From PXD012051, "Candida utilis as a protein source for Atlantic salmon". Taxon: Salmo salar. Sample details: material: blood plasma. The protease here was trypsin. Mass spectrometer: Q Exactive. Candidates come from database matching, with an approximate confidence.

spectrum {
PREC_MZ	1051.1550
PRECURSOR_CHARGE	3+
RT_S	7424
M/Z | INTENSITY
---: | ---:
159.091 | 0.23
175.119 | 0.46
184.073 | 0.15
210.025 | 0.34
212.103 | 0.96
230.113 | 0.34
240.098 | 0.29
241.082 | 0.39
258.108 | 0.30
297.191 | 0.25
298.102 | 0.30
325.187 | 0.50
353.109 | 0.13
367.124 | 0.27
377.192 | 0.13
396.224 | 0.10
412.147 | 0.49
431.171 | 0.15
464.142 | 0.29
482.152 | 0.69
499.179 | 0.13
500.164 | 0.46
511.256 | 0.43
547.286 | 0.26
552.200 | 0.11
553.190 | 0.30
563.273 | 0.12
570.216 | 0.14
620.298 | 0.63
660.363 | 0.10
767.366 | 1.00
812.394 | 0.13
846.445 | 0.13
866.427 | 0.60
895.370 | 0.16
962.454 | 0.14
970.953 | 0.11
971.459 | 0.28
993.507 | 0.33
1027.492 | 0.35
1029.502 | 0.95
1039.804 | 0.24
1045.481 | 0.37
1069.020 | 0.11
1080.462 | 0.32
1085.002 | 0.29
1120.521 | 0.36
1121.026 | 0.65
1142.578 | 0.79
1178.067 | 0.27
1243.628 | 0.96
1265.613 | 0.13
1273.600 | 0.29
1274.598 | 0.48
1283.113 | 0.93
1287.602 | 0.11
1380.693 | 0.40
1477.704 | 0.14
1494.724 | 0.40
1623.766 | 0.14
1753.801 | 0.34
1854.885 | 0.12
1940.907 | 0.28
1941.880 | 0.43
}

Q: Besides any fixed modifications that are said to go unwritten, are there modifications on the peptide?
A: No, there is none to report.

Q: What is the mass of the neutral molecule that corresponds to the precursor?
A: A neutral mass of 3150.443 Da follows from (m/z − 1.00728) × 3.

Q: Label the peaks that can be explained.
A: 175.119 (y1), 377.192 (y3), 563.273 (y4), 620.298 (y5), 767.366 (y6), 866.427 (y7), 1029.502 (y8), 1142.578 (y9), 1243.628 (y10), 1380.693 (y11), 1494.724 (y12), 1623.766 (y13), 812.394 (y13++), 1940.907 (y16), 970.953 (y16++), 1027.492 (y17++), 1085.002 (y18++), 1120.521 (y19++), 258.108 (b2), 1477.704 (y12-NH3), 962.454 (y16-NH3++), 1273.600 (y22-H2O++), 240.098 (b2-H2O), 241.082 (b2-NH3), 298.102 (b3-NH3), 412.147 (b4-H2O), 499.179 (b5-H2O), 500.164 (b5-NH3), 570.216 (b6-H2O), 895.370 (b9-NH3), 1080.462 (b11-H2O), 230.113 (a2), 1045.481 (precursor-NH3+++), 212.103 (internal PN), 325.187 (internal PNI), 396.224 (internal APNI), 159.091 (W immonium), 1121.026 (y19++ isotope)

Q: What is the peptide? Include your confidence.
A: QEGDSAPNIADLSTEENHTLYVFGWMAR - almost certain

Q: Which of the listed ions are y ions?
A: y1, y3, y4, y5, y6, y7, y8, y9, y10, y11, y12, y13, y16, y17, y18 and y19.

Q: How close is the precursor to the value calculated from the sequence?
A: The computed m/z is 1051.1524; the error is therefore +2.5 ppm.

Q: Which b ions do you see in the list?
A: b2.

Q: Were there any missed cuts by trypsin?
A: Missed sites: 0.